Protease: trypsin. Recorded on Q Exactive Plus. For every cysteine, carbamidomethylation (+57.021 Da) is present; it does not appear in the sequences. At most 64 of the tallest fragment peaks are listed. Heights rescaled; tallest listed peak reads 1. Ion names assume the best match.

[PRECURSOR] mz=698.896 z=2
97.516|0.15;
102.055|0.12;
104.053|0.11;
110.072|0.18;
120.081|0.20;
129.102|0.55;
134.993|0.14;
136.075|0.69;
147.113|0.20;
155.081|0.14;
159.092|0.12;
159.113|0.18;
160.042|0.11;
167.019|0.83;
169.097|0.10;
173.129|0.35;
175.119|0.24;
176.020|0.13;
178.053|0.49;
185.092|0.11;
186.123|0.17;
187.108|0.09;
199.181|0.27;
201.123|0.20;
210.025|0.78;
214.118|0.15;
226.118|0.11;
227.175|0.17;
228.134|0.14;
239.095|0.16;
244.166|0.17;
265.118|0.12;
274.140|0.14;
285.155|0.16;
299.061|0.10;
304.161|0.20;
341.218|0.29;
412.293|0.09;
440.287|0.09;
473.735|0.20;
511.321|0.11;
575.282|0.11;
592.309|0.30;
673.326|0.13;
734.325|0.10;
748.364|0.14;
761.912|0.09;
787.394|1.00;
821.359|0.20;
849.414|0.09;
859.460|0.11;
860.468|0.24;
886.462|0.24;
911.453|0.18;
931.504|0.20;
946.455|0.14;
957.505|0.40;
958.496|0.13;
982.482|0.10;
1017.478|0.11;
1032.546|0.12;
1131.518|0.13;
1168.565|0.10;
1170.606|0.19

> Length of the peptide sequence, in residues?
The peptide is 13 residues long.

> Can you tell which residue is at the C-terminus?
R, arginine.

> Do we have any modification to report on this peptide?
Negative.

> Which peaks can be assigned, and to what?
immonium E 102.06 | y1+ 175.12 | a2+ 199.18 | b2+ 227.18 | NVA internal 285.16 | y2+ 304.16 | b3+ 341.22 | a4+ 412.29 | b4+ 440.29 | b5+ 511.32 | y7+ 787.39 | y8+ 886.46 | y9+ 957.51 | y11+ 1170.61

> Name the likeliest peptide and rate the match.
LINVAVPGTIDER
Conf.: 99%

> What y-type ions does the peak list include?
y1, y2, y7, y8, y9 and y11.

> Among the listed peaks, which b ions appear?
b2, b3, b4 and b5.